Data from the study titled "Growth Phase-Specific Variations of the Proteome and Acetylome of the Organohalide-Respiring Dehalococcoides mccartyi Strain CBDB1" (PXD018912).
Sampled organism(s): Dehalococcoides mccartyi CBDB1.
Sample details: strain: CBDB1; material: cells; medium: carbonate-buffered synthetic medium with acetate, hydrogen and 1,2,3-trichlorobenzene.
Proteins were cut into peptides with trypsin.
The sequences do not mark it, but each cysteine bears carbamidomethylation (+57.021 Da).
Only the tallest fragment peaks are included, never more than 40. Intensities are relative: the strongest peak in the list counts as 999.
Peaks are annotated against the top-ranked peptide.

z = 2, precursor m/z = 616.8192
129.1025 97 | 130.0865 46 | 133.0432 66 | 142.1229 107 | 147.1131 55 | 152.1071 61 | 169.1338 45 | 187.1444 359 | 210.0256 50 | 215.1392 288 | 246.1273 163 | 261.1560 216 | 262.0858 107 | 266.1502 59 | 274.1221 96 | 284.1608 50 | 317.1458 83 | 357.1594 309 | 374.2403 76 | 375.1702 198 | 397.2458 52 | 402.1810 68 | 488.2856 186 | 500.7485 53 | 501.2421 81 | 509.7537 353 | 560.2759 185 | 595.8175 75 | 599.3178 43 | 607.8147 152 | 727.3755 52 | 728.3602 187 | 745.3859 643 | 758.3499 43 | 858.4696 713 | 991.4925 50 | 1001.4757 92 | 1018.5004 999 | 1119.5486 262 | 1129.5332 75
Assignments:
129.1025,y1-H2O
130.0865,y1-NH3
133.0432,imm(C(cam))
147.1131,y1
187.1444,a2
215.1392,b2
246.1273,int(CL-CO)
261.1560,y2
262.0858,int(TC)
274.1221,int(CL)
357.1594,b3-H2O
374.2403,y3
375.1702,b3
402.1810,int(CLQ)
488.2856,y4
500.7485,y8-H2O²⁺
501.2421,y8-NH3²⁺
509.7537,y8²⁺
560.2759,y9²⁺
599.3178,y5-H2O
607.8147,parent-H2O²⁺
727.3755,y6-H2O
728.3602,y6-NH3
745.3859,y6
858.4696,y7
1001.4757,y8-NH3
1018.5004,y8
1119.5486,y9
Putative peptide: LTCLQENLNK [99%]
Modifications: only the fixed ones
Molecular formula: C51H89N15O18S
Precursor mass error: +0.6 ppm
Backbone bonds with an ion: 8 of 9
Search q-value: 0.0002
Source protein: Beta sliding clamp (dnaN, A0A916KMT6)
Protein positions: 3-12
Species: Dehalococcoides mccartyi
Neutral mass: 1231.624 Da